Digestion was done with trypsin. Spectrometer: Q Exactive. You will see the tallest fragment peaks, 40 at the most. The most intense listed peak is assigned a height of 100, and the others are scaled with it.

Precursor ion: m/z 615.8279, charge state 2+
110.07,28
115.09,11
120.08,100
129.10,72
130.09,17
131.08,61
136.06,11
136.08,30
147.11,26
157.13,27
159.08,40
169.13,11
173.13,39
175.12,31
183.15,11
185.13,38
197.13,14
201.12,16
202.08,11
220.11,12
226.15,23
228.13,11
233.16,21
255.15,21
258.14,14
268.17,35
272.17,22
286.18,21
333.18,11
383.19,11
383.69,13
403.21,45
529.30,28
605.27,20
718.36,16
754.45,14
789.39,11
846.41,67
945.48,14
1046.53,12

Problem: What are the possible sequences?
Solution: IATVGALSDMPR, secure

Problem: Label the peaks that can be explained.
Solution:
157.13  a(2)
175.12  y(1)
185.13  b(2)
228.13  internal-VGA
255.15  y(2)-17
258.14  internal-TVG
268.17  b(3)-18
272.17  y(2)
286.18  b(3)
403.21  y(3)
605.27  y(5)
718.36  y(6)
789.39  y(7)
846.41  y(8)
945.48  y(9)
1046.53  y(10)

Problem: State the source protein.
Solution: Serine protease p2 (NCU00673, Q7SHY0), residues 429 to 440.

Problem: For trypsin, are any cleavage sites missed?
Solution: No missed sites.

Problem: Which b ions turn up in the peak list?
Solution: b2 and b3.

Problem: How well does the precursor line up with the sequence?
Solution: Calculated m/z 615.8292 implies an error of -2.1 ppm.